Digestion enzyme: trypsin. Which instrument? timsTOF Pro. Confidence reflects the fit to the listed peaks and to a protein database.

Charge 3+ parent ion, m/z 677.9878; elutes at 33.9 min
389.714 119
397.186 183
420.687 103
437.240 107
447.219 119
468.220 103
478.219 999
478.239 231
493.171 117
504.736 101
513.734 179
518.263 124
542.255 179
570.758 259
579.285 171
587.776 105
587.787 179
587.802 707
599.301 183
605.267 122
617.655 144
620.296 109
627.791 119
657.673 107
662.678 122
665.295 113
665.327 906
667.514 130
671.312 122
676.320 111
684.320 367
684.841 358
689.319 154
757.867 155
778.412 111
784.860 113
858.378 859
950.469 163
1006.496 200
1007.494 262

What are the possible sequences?
HLANYGSDPAGGNLFAGNEK (prob. 0.99)

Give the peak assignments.
b9(2+)	478.219
y6	665.327
b8	858.378
y12(2+)	587.802
b14(2+)	684.320
b12(2+)	570.758
y10	1006.496
internal PAGGN	397.186
b5	599.301
b10(2+)	513.734
b11(2+)	542.255
y12-NH3(2+)	579.285
b15(2+)	757.867
y5	518.263
y7(2+)	389.714
y4	447.219
b13(2+)	627.791
b16-NH3(2+)	784.860
y7	778.412
b8-H2O(2+)	420.687
b10-H2O(2+)	504.736

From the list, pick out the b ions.
b5, b8, b9, b10, b11, b12, b13, b14 and b15.